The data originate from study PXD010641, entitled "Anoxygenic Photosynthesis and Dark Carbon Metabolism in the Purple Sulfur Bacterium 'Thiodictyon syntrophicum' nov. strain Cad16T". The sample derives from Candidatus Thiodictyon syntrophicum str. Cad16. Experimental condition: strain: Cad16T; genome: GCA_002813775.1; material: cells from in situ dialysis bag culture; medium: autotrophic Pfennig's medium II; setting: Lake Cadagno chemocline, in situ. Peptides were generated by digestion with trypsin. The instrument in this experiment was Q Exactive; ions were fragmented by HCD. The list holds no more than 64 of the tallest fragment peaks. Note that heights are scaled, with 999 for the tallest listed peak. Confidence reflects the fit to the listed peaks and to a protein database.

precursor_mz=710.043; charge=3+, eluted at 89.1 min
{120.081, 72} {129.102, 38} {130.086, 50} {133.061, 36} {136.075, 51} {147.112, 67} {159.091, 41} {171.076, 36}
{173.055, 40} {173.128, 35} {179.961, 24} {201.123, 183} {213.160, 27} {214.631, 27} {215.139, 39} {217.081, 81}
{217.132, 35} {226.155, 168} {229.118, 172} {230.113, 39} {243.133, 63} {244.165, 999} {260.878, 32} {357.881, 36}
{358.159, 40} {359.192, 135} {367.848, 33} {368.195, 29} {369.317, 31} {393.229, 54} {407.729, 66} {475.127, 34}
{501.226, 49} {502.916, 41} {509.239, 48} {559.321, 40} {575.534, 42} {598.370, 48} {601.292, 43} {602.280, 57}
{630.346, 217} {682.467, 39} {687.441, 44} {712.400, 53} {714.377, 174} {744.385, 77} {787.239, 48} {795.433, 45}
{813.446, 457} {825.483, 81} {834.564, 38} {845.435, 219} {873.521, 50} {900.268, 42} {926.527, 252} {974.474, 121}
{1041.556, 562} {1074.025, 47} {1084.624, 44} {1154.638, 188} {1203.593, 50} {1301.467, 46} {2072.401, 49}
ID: TDLDRLVIDLETNGTIDPK
Match confidence: 0.99
Chemical formula: C91H154N24O34 | Theoretical neutral mass: 2127.1059 Da | Explained intensity: 72% | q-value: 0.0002 | From protein: DNA-directed RNA polymerase subunit alpha (rpoA, A0A2K8UDK4) | Position in protein: 197-215 | Organism: Candidatus Thiodictyon | Measured neutral mass: 2127.107 Da | Order not fixed by the main ion series: T1-D2, L3-R5, G14-I16
Peak assignments: 244.165 (y2+), 1041.556 (b9+), 813.446 (b7+), 926.527 (b8+), 845.435 (y8+), 630.346 (y6+), 1154.638 (b10+), 201.123 (internal DL-CO), 714.377 (b6+), 229.118 (internal DL), 226.155 (y2-H2O+), 359.192 (y3+), 974.474 (y9+), 217.081 (b2+), 744.385 (y7+), 147.112 (y1+), 243.133 (internal LE), 130.086 (y1-NH3+), 795.433 (b7-H2O+), 601.292 (b5+), 358.159 (internal DLE), 215.139 (internal TI), 129.102 (y1-H2O+), 213.160 (internal LV)